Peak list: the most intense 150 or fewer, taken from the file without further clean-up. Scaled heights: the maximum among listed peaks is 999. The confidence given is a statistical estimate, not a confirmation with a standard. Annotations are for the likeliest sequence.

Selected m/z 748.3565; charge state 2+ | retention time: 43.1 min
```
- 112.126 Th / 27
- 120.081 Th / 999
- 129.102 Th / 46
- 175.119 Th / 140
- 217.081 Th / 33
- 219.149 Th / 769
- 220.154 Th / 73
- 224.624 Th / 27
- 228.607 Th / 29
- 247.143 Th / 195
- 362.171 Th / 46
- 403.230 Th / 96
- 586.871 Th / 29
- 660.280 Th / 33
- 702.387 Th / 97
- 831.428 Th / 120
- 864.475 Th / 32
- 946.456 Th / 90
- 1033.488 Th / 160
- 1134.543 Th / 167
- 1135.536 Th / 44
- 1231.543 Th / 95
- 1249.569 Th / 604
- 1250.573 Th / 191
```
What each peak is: 120.08 -> imm(F), 219.15 -> a2, 1249.57 -> y10, 247.14 -> b2, 1250.57 -> y10 13C, 1134.54 -> y9, 1033.49 -> y8, 175.12 -> y1, 831.43 -> y6, 702.39 -> y5, 403.23 -> y3, 1231.54 -> y10-H2O, 946.46 -> y7, 220.15 -> a2 13C, 362.17 -> b3, 1135.54 -> y9 13C, 217.08 -> internal DT
Possible peptides:
1. FVDTSDEWIVER (99%)
Modifications: none
Theoretical neutral mass: 1494.6991 Da
Mass error: -0.4 ppm
Share of listed intensity explained: 95%
Backbone bonds with an ion: 8 of 11
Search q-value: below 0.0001
Protein match: Beta-ketoacyl-[acyl-carrier-protein] synthase III (fabH, Q9A8I4)
Position in protein: 25-36
Observed mass: 1494.698 Da

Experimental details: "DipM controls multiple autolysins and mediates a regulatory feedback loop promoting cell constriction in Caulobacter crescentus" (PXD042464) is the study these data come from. Source species: Caulobacter vibrioides. Formaldehyde-crosslinked cells grown in M2G with xylose were lysed (French press, Triton X-100), anti-FLAG magnetic bead pull-down, on-bead trypsin digestion, C18 cleanup, LC-MS/MS on Q Exactive Plus. Sample conditions: strain: NA1000 derivative; material: cells; extract: anti-FLAG co-immunoprecipitation after formaldehyde crosslinking. The digesting enzyme was trypsin. Fragmentation was carried out by HCD, with Q Exactive Plus as the instrument.